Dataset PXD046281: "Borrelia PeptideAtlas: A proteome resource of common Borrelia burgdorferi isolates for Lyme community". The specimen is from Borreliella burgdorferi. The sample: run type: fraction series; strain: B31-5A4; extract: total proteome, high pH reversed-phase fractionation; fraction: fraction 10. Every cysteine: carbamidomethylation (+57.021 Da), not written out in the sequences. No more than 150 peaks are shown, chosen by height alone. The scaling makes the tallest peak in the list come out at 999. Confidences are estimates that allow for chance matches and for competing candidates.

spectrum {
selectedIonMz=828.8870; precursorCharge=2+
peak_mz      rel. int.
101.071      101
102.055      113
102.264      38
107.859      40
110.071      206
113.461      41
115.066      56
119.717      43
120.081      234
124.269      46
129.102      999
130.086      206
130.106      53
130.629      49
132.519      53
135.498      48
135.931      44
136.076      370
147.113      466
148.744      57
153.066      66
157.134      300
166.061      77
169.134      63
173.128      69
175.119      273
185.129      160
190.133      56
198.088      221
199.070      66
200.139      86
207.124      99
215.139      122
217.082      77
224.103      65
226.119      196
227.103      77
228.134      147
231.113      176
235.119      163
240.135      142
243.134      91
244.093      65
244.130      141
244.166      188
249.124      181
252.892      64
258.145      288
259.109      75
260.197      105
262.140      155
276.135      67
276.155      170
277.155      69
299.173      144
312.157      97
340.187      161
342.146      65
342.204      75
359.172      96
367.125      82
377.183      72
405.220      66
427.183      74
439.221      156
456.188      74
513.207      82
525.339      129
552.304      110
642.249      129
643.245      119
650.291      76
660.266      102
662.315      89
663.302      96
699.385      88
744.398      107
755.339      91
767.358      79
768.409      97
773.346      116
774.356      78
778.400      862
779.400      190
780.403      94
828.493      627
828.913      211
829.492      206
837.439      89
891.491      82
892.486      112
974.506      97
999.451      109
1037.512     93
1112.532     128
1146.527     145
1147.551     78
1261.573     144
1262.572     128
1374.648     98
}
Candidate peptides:
#1 (ac)-EFM(ox)NGEIPELYEK (very likely)
Calculated monoisotopic mass: 1655.7389 Da
Error: +12.4 ppm
Share of listed intensity explained: 33%
Observed mass: 1655.759 Da
Peak annotations: 102.06 is imm(E); 120.08 is imm(F); 129.10 is y1-H2O; 130.09 is y1-NH3; 130.11 is y1-H2O M+1; 136.08 is imm(Y); 147.11 is y1; 258.15 is y2-H2O; 276.16 is y2; 277.16 is y2 M+1; 340.19 is int EIP; 439.22 is y3; 552.30 is y4; 778.40 is y6; 779.40 is y6 M+1; 780.40 is y6 M+2; 891.49 is y7